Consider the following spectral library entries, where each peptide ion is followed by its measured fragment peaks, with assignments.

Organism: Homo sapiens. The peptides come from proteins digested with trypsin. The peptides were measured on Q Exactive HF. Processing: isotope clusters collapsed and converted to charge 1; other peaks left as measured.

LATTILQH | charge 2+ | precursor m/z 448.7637
147.11   21
149.02   6
156.08   100 y1
157.13   73 a2
158.09   7
171.11   12
173.09   10
173.13   10
174.06   8
175.12   21
183.11   16
185.09   12
185.13   37 b2
185.16   18
187.11   8
187.14   7
197.13   7
199.18   15
200.14   25
201.12   16
203.10   10
207.11   22
213.09   8
215.14   13
217.43   18
217.46   17
226.15   7
227.17   10
228.13   17
228.17   8
230.11   13
235.11   11
242.15   16
244.17   20
248.11   9
249.10   15
266.12   20 y2-H2O
267.11   39 y2-NH3
284.13   13 y2
285.16   10
298.18   26 int(TTI-H2O)
304.44   8
316.19   12 int(TTI)
351.20   10
360.03   11
361.03   11
362.02   19
380.19   7 y3-NH3
383.22   8 y7-H2O²⁺
386.21   37
397.22   30 y3
429.27   7 int(TTIL)
460.29   7
482.29   7 b5-H2O
499.30   28
510.30   23 y4
557.33   12
561.33   17
611.35   12 y5
612.37   11
661.40   11
712.39   12 y6
722.37   8
726.42   40
Est. probability: 99%

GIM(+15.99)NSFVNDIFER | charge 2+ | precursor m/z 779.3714
147.11   21
159.09   17
169.10   16
171.11   41 b2
173.13   24
175.12   56 y1
183.11   15
198.09   19
199.07   16
199.14   15
201.12   17
207.11   13
215.14   12
217.06   52
217.09   73
228.14   13
233.17   13
239.04   11
262.09   37 int(M(+15.99)N)
289.12   11
304.45   37
318.15   14 b3
331.10   13 int(M(+15.99)NS-H2O)
349.12   15 int(M(+15.99)NS)
431.20   15
445.46   12
451.23   29 y3
471.27   11
564.22   12
564.31   50 y4
612.28   11 y10-NH3²⁺
729.35   11
793.38   48 y6
794.39   20
827.39   19
855.90   14
892.45   100 y7
1039.51   48 y8
1040.53   25
1126.53   31 y9
1138.63   15
1240.58   53 y10
Est. probability: 99%